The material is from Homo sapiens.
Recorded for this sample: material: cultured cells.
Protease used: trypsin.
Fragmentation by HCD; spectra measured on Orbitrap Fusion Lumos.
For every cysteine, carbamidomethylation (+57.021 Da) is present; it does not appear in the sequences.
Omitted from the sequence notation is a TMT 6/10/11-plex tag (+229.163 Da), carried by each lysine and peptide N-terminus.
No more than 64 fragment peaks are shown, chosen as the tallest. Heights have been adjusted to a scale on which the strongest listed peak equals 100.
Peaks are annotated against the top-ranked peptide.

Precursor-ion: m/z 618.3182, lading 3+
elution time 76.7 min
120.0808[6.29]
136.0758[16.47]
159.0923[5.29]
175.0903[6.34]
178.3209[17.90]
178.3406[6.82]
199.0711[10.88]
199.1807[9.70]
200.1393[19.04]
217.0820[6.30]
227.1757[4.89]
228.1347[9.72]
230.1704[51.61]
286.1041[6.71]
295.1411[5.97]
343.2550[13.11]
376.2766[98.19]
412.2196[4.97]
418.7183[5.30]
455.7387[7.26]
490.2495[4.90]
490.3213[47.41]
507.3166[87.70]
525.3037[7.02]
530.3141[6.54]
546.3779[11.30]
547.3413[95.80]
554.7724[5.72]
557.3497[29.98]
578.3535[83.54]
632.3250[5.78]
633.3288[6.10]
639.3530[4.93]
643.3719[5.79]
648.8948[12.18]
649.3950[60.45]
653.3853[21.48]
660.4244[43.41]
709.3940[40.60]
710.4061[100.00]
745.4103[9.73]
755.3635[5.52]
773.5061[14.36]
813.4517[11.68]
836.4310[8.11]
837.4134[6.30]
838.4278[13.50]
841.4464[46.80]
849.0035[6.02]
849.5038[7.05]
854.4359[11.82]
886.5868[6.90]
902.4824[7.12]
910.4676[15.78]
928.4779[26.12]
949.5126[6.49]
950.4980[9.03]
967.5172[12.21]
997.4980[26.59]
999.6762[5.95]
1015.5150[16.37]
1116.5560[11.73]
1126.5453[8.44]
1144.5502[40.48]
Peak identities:
376.2766,y1
507.3166,y2
578.3535,y3
709.3940,y4
838.4278,y5
343.2550,b1
490.3213,b2
653.3853,b3
710.4061,b4
841.4464,b5
928.4779,b6
1015.5150,b7
1144.5502,b8
910.4676,b6-18
997.4980,b7-18
1126.5453,b8-18
813.4517,a5
1116.5560,a8
199.0711,SE-18 internal
217.0820,SE internal
120.0808,immonium F
136.0758,immonium Y
230.1704,intact tag
Proposed peptide: LFYGMSSEMAMK, high, 99%
Mass error: -0.6 ppm
Explained intensity: 60%
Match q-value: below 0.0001
From protein: GMP reductase 2 (GMPR2, Q9P2T1)
Residues: 265-276
Residues whose order the peaks leave open: none